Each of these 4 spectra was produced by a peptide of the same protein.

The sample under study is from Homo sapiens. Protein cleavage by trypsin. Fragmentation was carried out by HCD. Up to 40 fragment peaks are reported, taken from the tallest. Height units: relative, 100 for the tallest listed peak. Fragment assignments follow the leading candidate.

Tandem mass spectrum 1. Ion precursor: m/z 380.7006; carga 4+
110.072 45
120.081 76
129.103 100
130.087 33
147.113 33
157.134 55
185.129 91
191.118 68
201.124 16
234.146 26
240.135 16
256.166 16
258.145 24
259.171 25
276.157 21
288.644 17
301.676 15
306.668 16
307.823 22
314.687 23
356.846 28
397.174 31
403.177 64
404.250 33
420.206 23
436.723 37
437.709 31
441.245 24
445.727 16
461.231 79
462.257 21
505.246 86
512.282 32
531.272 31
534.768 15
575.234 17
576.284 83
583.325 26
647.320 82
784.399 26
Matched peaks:
* 147.113 = y1
* 276.157 = y2
* 404.250 = y3
* 259.171 = y4 2+
* 445.727 = y7 2+
* 403.177 = b3
* 531.272 = b4
* 437.709 = b7 2+
* 129.103 = y1-H2O
* 130.087 = y1-NH3
* 258.145 = y2-H2O
* 314.687 = y5-H2O 2+
* 436.723 = y7-H2O 2+
* 306.668 = b5-H2O 2+
Best hit: RMDKVEDELKEK
Confidence in the match: 0.99

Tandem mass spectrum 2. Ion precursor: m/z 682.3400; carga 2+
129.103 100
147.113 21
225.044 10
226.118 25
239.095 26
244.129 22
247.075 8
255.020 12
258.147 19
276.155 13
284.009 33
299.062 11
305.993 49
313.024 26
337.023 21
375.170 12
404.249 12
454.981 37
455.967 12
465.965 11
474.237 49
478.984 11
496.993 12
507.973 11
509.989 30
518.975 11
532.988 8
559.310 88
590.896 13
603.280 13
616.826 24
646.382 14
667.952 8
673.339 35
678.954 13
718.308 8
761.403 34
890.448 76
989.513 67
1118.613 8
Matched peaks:
* 147.113 = y1
* 276.155 = y2
* 404.249 = y3
* 646.382 = y5
* 761.403 = y6
* 890.448 = y7
* 989.513 = y8
* 559.310 = y9 2+
* 616.826 = y10 2+
* 247.075 = b2
* 375.170 = b3
* 474.237 = b4
* 603.280 = b5
* 718.308 = b6
* 129.103 = y1-H2O
* 258.147 = y2-H2O
* 673.339 = precursor-H2O 2+
* 244.129 = internal DK
Best hit: MDKVEDELKEK
Confidence in the match: 0.90

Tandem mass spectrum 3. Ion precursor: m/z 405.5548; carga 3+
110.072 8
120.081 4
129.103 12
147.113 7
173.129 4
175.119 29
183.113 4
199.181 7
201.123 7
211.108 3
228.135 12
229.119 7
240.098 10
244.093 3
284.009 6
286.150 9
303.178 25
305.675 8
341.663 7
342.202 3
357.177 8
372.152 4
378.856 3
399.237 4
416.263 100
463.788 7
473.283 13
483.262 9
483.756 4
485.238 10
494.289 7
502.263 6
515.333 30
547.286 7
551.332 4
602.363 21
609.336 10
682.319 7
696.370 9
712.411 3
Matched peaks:
* 175.119 = y1
* 303.178 = y2
* 416.263 = y3
* 515.333 = y4
* 602.363 = y5
* 228.135 = b2
* 357.177 = b3
* 485.238 = b4
* 286.150 = y2-NH3
* 399.237 = y3-NH3
* 712.411 = y6-H2O
* 211.108 = b2-NH3
* 682.319 = b6-H2O
* 244.093 = internal NE
* 372.152 = internal NEQ
Best hit: LNEQQSVLQR
Confidence in the match: 0.99

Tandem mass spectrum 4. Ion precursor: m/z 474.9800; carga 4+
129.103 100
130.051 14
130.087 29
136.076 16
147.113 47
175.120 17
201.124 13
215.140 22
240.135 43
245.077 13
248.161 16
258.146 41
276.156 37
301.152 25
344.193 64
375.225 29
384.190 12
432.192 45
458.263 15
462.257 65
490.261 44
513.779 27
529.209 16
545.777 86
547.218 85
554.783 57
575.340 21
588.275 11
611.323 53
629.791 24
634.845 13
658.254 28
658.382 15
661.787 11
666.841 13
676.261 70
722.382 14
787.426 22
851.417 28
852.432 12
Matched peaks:
* 147.113 = y1
* 276.156 = y2
* 375.225 = y3
* 462.257 = y4
* 575.340 = y5
* 722.382 = y6
* 851.417 = y7
* 490.261 = y8 2+
* 554.783 = y9 2+
* 611.323 = y10 2+
* 301.152 = b3
* 432.192 = b4
* 547.218 = b5
* 676.261 = b6
* 661.787 = b11 2+
* 129.103 = y1-H2O
* 130.087 = y1-NH3
* 258.146 = y2-H2O
* 658.382 = y6-CH4SO
* 787.426 = y7-CH4SO
* 458.263 = y8-CH4SO 2+
* 545.777 = y9-H2O 2+
* 666.841 = y11-H2O 2+
* 529.209 = b5-H2O
* 658.254 = b6-H2O
* 201.124 = internal LS
* 245.077 = internal DE
Best hit: KGDMDELEKEM[+15.9949]LSVEK
Confidence in the match: 0.99

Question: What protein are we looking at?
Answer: Structural maintenance of chromosomes protein 1A (SMC1A, Q14683).

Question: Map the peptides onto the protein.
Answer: RMDKVEDELKEK (255-266), MDKVEDELKEK (256-266), KGDMDELEKEMLSVEK (330-345), LNEQQSVLQR (1010-1019).

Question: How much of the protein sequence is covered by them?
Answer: They cover 38 of 1233 residues (3%).